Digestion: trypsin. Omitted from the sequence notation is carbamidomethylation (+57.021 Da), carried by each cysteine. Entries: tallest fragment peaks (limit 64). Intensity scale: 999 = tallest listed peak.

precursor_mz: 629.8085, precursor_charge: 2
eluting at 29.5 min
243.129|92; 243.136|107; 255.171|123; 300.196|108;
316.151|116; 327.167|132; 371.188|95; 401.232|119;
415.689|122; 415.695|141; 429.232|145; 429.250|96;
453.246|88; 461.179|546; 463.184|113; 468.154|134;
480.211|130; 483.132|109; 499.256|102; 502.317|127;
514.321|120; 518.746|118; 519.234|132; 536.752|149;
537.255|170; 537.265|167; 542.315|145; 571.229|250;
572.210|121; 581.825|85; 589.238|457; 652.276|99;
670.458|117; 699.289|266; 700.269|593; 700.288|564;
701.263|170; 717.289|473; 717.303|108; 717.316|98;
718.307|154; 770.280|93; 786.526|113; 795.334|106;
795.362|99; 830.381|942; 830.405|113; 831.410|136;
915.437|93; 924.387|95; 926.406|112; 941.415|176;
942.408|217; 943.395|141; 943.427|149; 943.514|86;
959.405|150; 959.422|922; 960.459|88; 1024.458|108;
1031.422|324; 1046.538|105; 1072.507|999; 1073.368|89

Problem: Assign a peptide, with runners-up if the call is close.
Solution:
- SVIELQQY(+79.97)AK | 0.99

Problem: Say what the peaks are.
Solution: 461.179 is y3+ | 589.238 is y4+ | 717.303 is y5+ | 830.381 is y6+ | 415.695 is y6++ | 959.422 is y7+ | 480.211 is y7++ | 1072.507 is y8+ | 536.752 is y8++ | 300.196 is b3+ | 429.232 is b4+ | 542.315 is b5+ | 571.229 is y4-H2O+ | 572.210 is y4-NH3+ | 700.269 is y5-NH3+ | 941.415 is y7-H2O+ | 942.408 is y7-NH3+ | 1024.458 is b8-NH3+ | 514.321 is a5+ | 243.136 is int. IE | 537.255 is y8++ iso1

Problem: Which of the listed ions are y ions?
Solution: y3, y4, y5, y6, y7 and y8.

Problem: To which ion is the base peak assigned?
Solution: Ion: y8+. m/z: 1072.507. Corresponds to the last 8 residues (IELQQYAK), charge 1+.

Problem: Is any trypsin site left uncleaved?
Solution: No missed sites.